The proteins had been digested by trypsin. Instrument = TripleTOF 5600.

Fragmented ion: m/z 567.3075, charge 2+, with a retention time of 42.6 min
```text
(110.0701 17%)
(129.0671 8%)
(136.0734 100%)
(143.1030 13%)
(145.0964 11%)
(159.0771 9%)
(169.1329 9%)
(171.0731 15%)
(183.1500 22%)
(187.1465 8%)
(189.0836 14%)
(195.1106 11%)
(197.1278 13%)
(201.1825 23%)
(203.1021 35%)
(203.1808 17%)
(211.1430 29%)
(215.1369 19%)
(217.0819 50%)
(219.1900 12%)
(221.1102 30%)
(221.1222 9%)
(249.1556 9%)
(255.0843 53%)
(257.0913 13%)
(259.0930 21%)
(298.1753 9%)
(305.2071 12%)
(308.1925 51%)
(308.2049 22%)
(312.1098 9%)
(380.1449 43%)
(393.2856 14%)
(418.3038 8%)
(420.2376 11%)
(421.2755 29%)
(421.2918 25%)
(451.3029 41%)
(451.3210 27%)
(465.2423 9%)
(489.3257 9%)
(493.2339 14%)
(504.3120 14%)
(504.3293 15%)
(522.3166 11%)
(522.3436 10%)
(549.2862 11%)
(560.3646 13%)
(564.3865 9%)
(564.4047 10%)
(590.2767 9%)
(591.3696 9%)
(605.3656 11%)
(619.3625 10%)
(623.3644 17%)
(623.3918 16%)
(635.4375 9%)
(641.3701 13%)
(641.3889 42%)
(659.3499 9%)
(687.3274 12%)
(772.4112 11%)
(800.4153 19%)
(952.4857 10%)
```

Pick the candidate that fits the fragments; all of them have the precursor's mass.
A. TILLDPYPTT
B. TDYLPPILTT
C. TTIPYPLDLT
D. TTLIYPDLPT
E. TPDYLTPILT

TDYLPPILTT, option B. How many b and y ions does each candidate match? 2 for A, 8 for B, 1 for C, 1 for D and 1 for E.

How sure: 99%
Explained peaks: {"Y immonium": 136.0734, "a2": 189.0836, "y2-H2O": 203.1021, "b2": 217.0819, "y2": 221.1102, "b3": 380.1449, "b4": 493.2339, "b5": 590.2767, "y6-H2O": 623.3644, "y6": 641.3889, "b6": 687.3274, "b7": 800.4153}